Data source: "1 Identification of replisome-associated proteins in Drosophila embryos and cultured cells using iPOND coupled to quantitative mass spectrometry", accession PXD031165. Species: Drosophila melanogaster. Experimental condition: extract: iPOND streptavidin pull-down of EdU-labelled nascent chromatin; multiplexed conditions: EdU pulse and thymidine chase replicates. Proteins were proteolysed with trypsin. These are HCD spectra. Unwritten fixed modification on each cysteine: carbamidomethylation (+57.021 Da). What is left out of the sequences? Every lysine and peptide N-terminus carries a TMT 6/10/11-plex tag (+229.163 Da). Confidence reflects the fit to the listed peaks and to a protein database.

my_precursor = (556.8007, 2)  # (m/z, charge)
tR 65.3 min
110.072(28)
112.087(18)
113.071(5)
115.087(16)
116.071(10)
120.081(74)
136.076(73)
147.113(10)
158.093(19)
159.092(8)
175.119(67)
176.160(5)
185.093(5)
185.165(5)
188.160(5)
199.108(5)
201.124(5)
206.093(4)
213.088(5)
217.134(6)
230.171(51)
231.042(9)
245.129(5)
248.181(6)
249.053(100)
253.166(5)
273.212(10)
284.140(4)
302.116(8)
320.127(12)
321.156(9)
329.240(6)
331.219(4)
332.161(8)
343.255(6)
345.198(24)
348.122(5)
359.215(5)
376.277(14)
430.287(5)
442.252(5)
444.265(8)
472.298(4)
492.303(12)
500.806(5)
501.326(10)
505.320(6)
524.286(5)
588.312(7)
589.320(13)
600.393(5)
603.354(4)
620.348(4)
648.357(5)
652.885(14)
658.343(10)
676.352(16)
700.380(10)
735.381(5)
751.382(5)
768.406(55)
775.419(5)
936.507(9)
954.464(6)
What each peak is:
mz,ion
112.087,imm. R-NH3
120.081,imm. F
136.076,imm. Y
158.093,y1-NH3
175.119,y1
217.134,internal-PF-CO
230.171,cleaved tag
245.129,internal-PF
321.156,y2-NH3
332.161,internal-PFS
345.198,b1
442.252,b2
524.286,y4
589.320,b3
648.357,a4
658.343,b4-H2O
676.352,b4
751.382,y6-NH3
768.406,y6
775.419,b5
Putative peptide: DPFSVYR
Confidence: near certain
Not ruled out: none
Formula: C49[13C]4H78N11[15N]O14
Theoretical neutral mass: 1111.5865 Da
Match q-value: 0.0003
Protein match: Succinate dehydrogenase [ubiquinone] iron-sulfur subunit, mitochondrial (SdhB, P21914)
Organism: Drosophila melanogaster
Neutral mass: 1111.587 Da
Stretches of unproven order: none